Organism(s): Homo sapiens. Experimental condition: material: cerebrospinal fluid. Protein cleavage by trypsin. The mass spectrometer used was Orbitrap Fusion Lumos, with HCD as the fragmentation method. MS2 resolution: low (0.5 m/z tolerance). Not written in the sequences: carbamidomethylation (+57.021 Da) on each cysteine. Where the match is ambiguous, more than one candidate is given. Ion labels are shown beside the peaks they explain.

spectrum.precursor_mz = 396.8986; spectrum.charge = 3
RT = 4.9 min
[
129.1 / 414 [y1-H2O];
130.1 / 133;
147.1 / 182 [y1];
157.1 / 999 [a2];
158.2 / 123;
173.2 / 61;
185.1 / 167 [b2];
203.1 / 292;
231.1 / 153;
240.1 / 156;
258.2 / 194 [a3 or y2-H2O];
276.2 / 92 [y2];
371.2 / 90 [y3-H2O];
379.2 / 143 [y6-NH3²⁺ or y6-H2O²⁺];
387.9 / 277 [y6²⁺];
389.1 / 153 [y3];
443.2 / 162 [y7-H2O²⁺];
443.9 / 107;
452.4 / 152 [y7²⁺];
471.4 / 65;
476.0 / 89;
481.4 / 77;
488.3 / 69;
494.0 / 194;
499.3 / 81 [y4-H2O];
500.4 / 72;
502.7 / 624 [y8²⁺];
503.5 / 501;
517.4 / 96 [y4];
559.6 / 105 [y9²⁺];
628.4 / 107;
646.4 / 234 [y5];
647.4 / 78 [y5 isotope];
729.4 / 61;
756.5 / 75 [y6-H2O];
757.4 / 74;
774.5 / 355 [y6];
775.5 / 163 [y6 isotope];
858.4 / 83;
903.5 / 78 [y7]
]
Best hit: AITEKEKIEK
ID confidence: confident, 99%
Mods: none | Error: -1.8 ppm | Cleavages seen: 9 of 9 | Protein: Secretogranin-3 (SCG3, Q8WXD2)